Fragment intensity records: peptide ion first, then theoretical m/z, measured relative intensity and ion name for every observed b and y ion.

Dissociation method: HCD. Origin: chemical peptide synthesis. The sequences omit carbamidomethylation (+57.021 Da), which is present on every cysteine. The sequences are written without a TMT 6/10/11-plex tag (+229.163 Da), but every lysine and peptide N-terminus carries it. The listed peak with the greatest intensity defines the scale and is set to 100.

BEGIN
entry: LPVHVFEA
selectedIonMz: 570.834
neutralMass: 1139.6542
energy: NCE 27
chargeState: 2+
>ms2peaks
219.098   3% "y2"
338.721   100% "b4++"
343.254   5% "b1"
366.166   10% "y3"
388.255   85% "b5++"
461.789   43% "b6++"
465.234   2% "y4"
526.311   77% "b7++"
539.375   17% "b3"
602.293   3% "y5"
676.434   20% "b4"
775.503   15% "b5"
798.414   1% "y7"
922.571   1% "b6"
END

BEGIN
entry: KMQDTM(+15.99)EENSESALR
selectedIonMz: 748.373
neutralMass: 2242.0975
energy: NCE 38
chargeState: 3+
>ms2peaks
175.119   36% "y1"
288.203   3% "y2"
294.218   10% "b1++"
359.240   5% "y3"
359.738   9% "b2++"
423.767   14% "b3++"
446.272   23% "y4"
481.281   100% "b4++"
531.805   23% "b5++"
575.315   5% "y5"
587.428   5% "b1"
605.322   5% "b6++"
662.347   10% "y6"
669.844   5% "b7++"
718.469   2% "b2"
734.365   4% "b8++"
776.390   19% "y7"
791.386   4% "b9++"
899.424   2% "b11++"
905.432   16% "y8"
961.554   5% "b4"
1034.475   14% "y9"
END

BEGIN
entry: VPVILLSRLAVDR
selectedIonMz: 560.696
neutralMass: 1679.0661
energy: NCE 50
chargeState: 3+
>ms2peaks
175.119   100% "y1"
290.146   7% "y2"
329.239   100% "b1"
389.214   5% "y3"
426.291   14% "b2"
460.251   11% "y4"
465.280   2% "y8++"
521.822   1% "y9++"
525.360   59% "b3"
554.376   2% "b8++"
573.336   15% "y5"
578.364   3% "y10++"
638.444   25% "b4"
676.425   10% "y12++"
751.528   7% "b5"
864.612   2% "b6"
END

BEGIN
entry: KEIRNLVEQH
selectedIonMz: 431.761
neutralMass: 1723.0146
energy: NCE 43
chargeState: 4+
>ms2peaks
156.077   100% "y1"
284.135   2% "y2"
294.218   8% "b1++"
329.223   16% "b4+++"
358.739   37% "b2++"
367.238   26% "b5+++"
404.932   13% "b6+++"
413.178   3% "y3"
415.281   13% "b3++"
437.955   7% "b7+++"
480.969   7% "b8+++"
493.332   6% "b4++"
550.353   9% "b5++"
587.428   2% "b1"
606.895   10% "b6++"
656.429   4% "b7++"
716.471   3% "b2"
720.951   2% "b8++"
END